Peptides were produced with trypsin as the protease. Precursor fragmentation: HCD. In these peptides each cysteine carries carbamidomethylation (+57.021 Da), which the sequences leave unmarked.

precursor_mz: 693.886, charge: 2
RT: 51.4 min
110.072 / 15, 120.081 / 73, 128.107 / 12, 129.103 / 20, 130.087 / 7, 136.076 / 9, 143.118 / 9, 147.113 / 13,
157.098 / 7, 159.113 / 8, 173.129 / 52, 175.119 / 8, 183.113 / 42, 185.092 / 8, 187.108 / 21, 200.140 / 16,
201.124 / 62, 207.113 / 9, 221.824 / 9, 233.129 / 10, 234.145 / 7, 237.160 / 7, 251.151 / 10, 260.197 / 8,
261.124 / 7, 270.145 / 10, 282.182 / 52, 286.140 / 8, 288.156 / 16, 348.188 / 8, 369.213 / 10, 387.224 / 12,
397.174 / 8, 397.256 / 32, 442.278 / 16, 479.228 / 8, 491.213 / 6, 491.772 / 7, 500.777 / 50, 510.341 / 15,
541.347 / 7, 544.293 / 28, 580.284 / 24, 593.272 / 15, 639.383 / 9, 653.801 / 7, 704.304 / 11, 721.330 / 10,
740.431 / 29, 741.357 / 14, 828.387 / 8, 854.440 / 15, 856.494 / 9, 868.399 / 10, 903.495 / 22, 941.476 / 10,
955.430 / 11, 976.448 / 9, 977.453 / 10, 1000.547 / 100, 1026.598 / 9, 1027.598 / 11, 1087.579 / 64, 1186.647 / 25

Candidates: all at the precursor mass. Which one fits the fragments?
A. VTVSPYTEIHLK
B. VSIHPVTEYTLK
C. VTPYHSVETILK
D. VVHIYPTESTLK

A fits best.

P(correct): 0.99
Ion assignments:
1000.547  y8
1087.579  y9
201.124  b2
173.129  a2
282.182  b3-H2O
500.777  y8++
183.113  b2-H2O
397.256  y3
740.431  y6
544.293  y9++
1186.647  y10
903.495  y7
187.108  int VS
129.103  y1-H2O
288.156  int TVS
110.072  imm(H)
510.341  y4
741.357  int PYTEIH
147.113  y1
387.224  b4
251.151  int IH
233.129  int PY-CO
270.145  int TVS-H2O
369.213  b4-H2O
136.076  imm(Y)
639.383  y5
185.092  int SP
260.197  y2
159.113  int VS-CO
491.772  y8-H2O++
130.087  y1-NH3
157.098  int SP-CO
261.124  int PY
491.213  int PYTE